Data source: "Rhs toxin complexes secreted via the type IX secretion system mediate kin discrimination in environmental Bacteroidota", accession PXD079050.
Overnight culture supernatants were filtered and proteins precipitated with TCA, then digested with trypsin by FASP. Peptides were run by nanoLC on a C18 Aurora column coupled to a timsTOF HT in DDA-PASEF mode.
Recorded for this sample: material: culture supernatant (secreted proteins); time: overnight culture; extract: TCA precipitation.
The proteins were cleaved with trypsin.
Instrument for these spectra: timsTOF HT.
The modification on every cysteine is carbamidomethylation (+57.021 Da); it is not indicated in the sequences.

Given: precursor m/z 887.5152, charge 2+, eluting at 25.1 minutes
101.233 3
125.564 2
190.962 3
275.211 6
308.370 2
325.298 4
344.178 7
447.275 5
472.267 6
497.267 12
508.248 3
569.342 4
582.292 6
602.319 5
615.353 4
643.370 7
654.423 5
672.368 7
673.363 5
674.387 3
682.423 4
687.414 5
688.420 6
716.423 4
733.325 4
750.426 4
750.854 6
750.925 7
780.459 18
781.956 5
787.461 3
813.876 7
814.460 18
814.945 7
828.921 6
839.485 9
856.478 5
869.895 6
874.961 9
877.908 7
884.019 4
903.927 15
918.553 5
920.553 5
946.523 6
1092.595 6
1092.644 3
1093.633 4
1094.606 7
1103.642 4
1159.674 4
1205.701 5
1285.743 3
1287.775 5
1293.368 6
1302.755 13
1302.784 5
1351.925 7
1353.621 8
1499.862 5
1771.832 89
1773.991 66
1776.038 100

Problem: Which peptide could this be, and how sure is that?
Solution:
* TIQ[Deamidated]KPIHVALGNPEKK, probability 0.98

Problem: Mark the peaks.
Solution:
m/z 780.459: y14^2+
m/z 814.460: b15^2+
m/z 1302.755: y12
m/z 750.925: b14^2+ iso1
m/z 344.178: b3
m/z 672.368: y6
m/z 643.370: y12-17^2+
m/z 1092.595: y10
m/z 275.211: y2
m/z 654.423: a6
m/z 856.478: y8
m/z 1205.701: y11
m/z 918.553: b8
m/z 750.426: b14^2+
m/z 615.353: y5
m/z 682.423: b6
m/z 1159.674: b11
m/z 1285.743: y12-17

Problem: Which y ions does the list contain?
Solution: y2, y5, y6, y8, y10, y11, y12 and y14.

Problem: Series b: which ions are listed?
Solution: b3, b6, b8, b11, b14 and b15.

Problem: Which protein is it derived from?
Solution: DUF6759 domain-containing protein (D1632_17920, A0A3M7L626), residues 244 to 259; it is shared, with other genes numbering 1.

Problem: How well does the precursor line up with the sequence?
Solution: That is an error of +0.6 ppm, since the calculated m/z is 887.5147.